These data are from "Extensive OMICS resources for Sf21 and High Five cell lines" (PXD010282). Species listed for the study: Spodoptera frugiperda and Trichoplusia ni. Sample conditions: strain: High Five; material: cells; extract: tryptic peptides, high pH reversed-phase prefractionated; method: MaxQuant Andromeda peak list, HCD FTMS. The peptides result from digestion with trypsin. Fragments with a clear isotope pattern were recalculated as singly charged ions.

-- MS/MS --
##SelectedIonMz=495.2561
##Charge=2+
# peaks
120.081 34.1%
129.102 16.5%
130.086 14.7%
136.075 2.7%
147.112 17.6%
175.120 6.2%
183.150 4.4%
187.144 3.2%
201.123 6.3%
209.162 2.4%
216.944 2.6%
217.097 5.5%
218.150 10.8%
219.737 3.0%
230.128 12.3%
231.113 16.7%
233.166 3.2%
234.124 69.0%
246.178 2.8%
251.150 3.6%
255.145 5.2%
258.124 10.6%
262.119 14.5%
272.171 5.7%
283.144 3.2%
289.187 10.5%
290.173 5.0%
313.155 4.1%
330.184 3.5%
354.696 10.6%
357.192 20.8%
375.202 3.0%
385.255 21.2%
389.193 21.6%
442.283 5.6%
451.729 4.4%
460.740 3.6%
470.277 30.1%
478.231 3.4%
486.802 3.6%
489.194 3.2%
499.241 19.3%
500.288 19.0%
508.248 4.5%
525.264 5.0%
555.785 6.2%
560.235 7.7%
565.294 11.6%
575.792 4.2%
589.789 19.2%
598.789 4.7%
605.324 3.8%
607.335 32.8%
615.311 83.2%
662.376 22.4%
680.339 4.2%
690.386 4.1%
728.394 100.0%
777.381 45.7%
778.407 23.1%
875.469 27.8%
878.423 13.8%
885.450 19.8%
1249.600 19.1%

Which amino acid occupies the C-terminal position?
That is arginine (R).

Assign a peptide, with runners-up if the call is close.
NFIDDIPR
How sure: firm
Other candidates: -

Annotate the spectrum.
728.394 -> y6, 615.311 -> y5, 234.124 -> a2, 120.081 -> immonium F, 875.469 -> y7, 385.255 -> y3, 357.192 -> b3-H2O, 500.288 -> y4, 262.119 -> b2, 175.120 -> y1, 272.171 -> y2, 255.145 -> y2-NH3, 375.202 -> b3

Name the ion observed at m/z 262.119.
Ion: b2. m/z: 262.119. Corresponds to the first 2 residues (NF), charge 1+.

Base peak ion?
m/z: 728.394 | Ion: y6 | Description: the last 6 residues (IDDIPR), charge 1+